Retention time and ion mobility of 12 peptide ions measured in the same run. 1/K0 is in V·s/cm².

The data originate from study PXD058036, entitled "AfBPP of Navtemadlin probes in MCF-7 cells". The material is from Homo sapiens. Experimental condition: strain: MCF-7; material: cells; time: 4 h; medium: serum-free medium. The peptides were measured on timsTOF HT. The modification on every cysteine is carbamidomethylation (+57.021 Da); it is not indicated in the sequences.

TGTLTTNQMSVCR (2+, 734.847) RT 7.2 min; 1/K0 = 0.976
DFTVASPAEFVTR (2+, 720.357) RT 20.3 min; 1/K0 = 0.972
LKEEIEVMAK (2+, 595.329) RT 7.7 min; 1/K0 = 0.937
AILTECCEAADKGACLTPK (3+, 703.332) RT 9.2 min; 1/K0 = 0.972
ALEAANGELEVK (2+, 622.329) RT 8.2 min; 1/K0 = 0.942
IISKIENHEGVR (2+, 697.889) RT 4.8 min; 1/K0 = 0.977
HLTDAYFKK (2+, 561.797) RT 6.1 min; 1/K0 = 0.888
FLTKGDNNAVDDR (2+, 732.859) RT 5.4 min; 1/K0 = 1.021
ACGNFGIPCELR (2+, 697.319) RT 12.0 min; 1/K0 = 0.951
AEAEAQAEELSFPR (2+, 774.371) RT 9.7 min; 1/K0 = 1.056
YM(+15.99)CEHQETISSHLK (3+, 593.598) RT 5.1 min; 1/K0 = 0.856
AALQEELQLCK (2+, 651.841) RT 9.7 min; 1/K0 = 0.933